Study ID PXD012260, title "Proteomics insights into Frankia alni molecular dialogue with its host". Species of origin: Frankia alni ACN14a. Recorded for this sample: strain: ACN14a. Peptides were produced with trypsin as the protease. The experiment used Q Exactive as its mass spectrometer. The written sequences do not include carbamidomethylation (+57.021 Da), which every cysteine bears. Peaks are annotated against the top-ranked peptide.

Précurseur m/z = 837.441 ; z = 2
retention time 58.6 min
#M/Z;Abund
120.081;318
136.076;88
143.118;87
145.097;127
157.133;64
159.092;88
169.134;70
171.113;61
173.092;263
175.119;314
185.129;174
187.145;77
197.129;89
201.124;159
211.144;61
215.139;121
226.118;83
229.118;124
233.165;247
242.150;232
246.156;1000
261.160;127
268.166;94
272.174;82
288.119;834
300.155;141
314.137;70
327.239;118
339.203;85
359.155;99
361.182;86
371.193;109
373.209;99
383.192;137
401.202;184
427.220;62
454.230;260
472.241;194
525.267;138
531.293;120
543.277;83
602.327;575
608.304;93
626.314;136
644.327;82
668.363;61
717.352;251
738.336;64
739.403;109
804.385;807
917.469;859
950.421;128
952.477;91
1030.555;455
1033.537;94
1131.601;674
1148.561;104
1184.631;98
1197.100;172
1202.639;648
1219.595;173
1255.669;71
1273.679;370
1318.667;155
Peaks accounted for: 246.16 = y(2) | 917.47 = y(9) | 288.12 = b(3) | 804.39 = y(8) | 1131.60 = y(11) | 1202.64 = y(12) | 602.33 = y(6) | 1030.56 = y(10) | 1273.68 = y(13) | 175.12 = y(1) | 173.09 = b(2) | 454.23 = b(5)-H2O | 717.35 = y(7) | 242.15 = int(AGL) | 472.24 = b(5) | 401.20 = b(4) | 185.13 = int(LA) | 201.12 = int(LS) | 300.16 = int(ADL) | 525.27 = b(6)-H2O | 383.19 = b(4)-H2O | 626.31 = b(7)-H2O | 145.10 = a(2) | 229.12 = int(DL) | 215.14 = int(TL) | 531.29 = y(5) | 739.40 = b(8)-H2O | 371.19 = int(ADLA) | 373.21 = a(4) | 1184.63 = y(12)-H2O | 197.13 = int(TL-H2O) | 143.12 = int(GL-CO) | 361.18 = y(3) | 543.28 = b(6) | 644.33 = b(7) | 187.15 = int(TL-CO) | 1255.67 = y(13)-H2O | 157.13 = int(LA-CO) | 171.11 = int(GL)
Peptide candidates: {"TADLAATLLSDAGLDAR": "firm, 99%"}
Chemical formula: C70H120N20O27
Theoretical neutral mass: 1672.8632 Da
Share of listed intensity explained: 79%
Bonds covered: 14 of 16
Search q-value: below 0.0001
From protein: Cytosolic nonspecific dipeptidase (Glutamate carboxypeptidase-like protein 1) (FRAAL3240, Q0RKS1)
Position in protein: 45-61
Neutral mass: 1672.867 Da
Order not shown by the fragments: T1-A2, G13-L14